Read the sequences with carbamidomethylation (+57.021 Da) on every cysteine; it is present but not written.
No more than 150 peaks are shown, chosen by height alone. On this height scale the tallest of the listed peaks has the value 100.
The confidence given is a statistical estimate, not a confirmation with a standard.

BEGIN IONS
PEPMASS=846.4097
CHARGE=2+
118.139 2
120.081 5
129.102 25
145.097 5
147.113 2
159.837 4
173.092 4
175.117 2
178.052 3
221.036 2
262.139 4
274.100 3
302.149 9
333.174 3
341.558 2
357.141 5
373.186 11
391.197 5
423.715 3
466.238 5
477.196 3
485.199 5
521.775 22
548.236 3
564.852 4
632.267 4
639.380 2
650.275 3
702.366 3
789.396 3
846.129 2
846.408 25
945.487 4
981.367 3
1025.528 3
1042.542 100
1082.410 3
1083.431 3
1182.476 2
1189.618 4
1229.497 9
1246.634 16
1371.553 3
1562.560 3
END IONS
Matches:
  TASDAGFPVGSHVQYR (99%)
Modifications: none | Chemical formula: C74H110N22O24 | Calculated monoisotopic mass: 1690.8063 Da | Precursor mass error: -0.9 ppm | Protein match: Seizure 6-like protein 2 (SEZ6L2, Q6UXD5) | Stretches of unproven order: T1-A2, S3-A5, V9-G10, H12-V13, Q14-Y15
Assignments:
y9+: 1042.542
precursor++: 846.408
y9++: 521.775
y11+: 1246.634
int(AGFP): 373.186
int(GFP): 302.149
b6-H2O+: 485.199
imm. F: 120.081
a2+: 145.097
y3+: 466.238
int(VQY): 391.197
b4-H2O+: 357.141
b2+: 173.092
y8+: 945.487
b7-H2O+: 632.267
y10+: 1189.618
y5+: 702.366
int(ASD): 274.100
b7+: 650.275
y9-NH3+: 1025.528
y6+: 789.396
y1+: 175.117

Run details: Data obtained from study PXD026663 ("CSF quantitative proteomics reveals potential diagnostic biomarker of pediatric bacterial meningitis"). Derived from Homo sapiens. Conditions of this sample: material: cerebrospinal fluid. Digestion was done with trypsin. The spectra were recorded on Q Exactive. Where isotope peaks gave a fragment's charge, it was converted to its singly charged m/z.